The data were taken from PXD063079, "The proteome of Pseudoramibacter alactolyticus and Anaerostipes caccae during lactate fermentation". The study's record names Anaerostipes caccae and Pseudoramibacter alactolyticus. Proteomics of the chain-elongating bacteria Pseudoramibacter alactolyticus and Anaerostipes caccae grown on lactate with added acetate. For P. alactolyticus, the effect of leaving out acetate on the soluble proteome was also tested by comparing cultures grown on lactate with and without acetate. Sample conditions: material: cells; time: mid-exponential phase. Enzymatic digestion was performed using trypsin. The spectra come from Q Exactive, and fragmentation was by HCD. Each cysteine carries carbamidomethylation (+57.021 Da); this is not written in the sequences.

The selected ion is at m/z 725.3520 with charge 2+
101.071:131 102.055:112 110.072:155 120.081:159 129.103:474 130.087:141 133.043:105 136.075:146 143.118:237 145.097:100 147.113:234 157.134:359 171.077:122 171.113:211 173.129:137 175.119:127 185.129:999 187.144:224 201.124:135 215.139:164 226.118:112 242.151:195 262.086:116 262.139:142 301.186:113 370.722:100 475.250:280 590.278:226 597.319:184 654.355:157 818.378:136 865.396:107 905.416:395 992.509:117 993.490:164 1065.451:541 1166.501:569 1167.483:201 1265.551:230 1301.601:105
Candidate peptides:
  IAVTCSDLDNVDK, probability 0.99
Precursor error: +5.3 ppm | Bond coverage: 9 of 12 | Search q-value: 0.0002 | Taxon: Anaerostipes caccae | Precursor neutral mass: 1448.689 Da
Peak assignments:
101.071 131 unknown
102.055 112 unknown
110.072 155 unknown
120.081 159 unknown
129.103 474 y1-H2O+
130.087 141 y1-NH3+
133.043 105 immonium C(cam)
136.075 146 unknown
143.118 237 int. AV-CO
145.097 100 unknown
147.113 234 y1+
157.134 359 a2+
171.077 122 unknown
171.113 211 int. AV
173.129 137 int. VT-CO
175.119 127 unknown
185.129 999 b2+
187.144 224 unknown
201.124 135 int. VT
215.139 164 unknown
226.118 112 unknown
242.151 195 unknown
262.086 116 int. TC
262.139 142 y2+
301.186 113 unknown
370.722 100 unknown
475.250 280 y4+
590.278 226 y5+
597.319 184 unknown
654.355 157 unknown
818.378 136 y7+
865.396 107 unknown
905.416 395 y8+
992.509 117 unknown
993.490 164 unknown
1065.451 541 y9+
1166.501 569 y10+
1167.483 201 unknown
1265.551 230 y11+
1301.601 105 unknown